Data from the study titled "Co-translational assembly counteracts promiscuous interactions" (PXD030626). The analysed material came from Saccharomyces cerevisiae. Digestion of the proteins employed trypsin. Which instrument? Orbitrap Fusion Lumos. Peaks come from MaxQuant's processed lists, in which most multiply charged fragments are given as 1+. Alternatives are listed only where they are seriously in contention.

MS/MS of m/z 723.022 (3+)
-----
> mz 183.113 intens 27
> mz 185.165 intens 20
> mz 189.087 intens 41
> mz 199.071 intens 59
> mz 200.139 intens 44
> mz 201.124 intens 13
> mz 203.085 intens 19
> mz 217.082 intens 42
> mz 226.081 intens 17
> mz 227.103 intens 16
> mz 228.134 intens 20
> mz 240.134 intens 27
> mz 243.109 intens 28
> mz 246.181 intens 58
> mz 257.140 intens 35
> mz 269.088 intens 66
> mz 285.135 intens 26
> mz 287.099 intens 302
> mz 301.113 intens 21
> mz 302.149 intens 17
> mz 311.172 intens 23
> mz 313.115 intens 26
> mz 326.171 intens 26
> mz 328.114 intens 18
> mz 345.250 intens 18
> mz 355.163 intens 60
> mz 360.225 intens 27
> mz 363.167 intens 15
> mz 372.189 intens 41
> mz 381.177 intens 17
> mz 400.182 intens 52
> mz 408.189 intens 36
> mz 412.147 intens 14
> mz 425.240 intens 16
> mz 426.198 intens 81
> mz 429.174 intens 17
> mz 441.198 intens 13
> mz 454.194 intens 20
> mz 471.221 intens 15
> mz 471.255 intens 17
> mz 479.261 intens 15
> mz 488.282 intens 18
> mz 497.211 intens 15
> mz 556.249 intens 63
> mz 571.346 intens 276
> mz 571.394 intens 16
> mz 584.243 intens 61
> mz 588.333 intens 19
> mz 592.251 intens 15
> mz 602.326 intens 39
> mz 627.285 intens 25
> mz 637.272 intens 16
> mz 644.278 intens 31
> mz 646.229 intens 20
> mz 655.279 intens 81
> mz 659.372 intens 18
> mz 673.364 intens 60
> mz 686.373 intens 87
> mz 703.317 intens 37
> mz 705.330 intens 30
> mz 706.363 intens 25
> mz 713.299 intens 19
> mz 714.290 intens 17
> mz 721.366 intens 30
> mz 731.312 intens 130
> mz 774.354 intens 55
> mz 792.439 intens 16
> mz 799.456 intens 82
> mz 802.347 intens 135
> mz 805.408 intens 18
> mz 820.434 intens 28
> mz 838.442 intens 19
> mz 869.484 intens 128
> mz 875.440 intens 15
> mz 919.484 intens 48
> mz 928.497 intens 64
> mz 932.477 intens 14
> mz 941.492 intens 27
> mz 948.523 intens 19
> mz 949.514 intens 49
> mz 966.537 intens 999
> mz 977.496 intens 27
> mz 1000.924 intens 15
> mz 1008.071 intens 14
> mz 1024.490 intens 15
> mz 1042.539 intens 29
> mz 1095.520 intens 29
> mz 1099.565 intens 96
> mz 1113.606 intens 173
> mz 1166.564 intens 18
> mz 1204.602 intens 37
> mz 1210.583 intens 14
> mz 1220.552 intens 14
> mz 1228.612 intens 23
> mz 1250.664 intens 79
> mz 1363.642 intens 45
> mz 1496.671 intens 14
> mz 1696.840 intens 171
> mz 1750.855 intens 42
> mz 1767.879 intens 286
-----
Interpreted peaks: y2+ = 246.181; y3+ = 360.225; y4+ = 488.282; y5+ = 602.326; y6+ = 673.364; y8+ = 869.484; y9+ = 966.537; y10+ = 1113.606; y11+ = 1250.664; y15++ = 805.408; y16+ = 1696.840; y17+ = 1767.879; b3+ = 287.099; b4+ = 400.182; b5+ = 471.221; y4-NH3+ = 471.255; y9-NH3+ = 949.514; y17-NH3+ = 1750.855; y17-H2O++ = 875.440; y18-NH3++ = 932.477; b3-H2O+ = 269.088; b5-NH3+ = 454.194; a4+ = 372.189; internal-NL-CO = 200.139; internal-NL = 228.134; internal-NQ = 243.109; internal-HF-CO = 257.140; internal-HF = 285.135; internal-PPVAN = 479.261
Potential peptides: {"DGNLASSNSAHFPPVANQNVK": "almost certain, 99%"}
PTMs: none
Monoisotopic mass: 2166.0454 Da
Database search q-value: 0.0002
Measured neutral mass: 2166.044 Da
Order taken from the database: D1-N3, S7-A10, P14-V15, V20-K21